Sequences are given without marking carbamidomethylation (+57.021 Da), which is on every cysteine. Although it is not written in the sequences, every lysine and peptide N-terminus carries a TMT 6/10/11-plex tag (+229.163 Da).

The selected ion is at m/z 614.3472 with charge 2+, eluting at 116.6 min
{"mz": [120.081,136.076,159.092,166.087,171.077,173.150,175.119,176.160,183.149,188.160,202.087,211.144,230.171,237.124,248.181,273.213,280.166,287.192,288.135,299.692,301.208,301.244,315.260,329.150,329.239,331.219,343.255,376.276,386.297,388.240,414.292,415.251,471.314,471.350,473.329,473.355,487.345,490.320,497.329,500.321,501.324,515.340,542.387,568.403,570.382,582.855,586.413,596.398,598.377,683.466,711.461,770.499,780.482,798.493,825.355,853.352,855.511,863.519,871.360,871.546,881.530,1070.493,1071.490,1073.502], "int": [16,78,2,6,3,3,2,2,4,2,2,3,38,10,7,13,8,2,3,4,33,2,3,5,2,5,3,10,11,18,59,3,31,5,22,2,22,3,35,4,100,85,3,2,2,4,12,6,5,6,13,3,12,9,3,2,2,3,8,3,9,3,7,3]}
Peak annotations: y(1) at 166.087; y(2) at 329.150; b(1) at 331.219; b(2) at 388.240; b(3) at 501.324; b(4) at 598.377; b(5) at 711.461; b(6) at 798.493; b(6)-H2O at 780.482; b(7)-H2O at 881.530; a(3) at 473.329; a(4) at 570.382; a(5) at 683.466; a(6) at 770.499; imm(F) at 120.081; imm(Y) at 136.076; tag ion at 230.171
Top candidate: TGLPLSTYF [0.80] / TGLPISTYF [0.15]
Neutral mass: 1226.680 Da

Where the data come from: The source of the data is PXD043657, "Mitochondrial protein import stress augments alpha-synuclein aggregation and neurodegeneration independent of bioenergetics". Source species: Mus musculus. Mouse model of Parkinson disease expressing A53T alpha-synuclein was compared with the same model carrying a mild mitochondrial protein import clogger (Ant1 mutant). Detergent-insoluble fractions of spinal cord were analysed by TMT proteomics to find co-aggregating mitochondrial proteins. Conditions of this sample: material: spinal cord, Triton X-100 insoluble fraction; extract: 0.5% Triton X-100 insoluble fraction. The peptides come from proteins digested with trypsin. For these measurements the instrument was Orbitrap Fusion Lumos.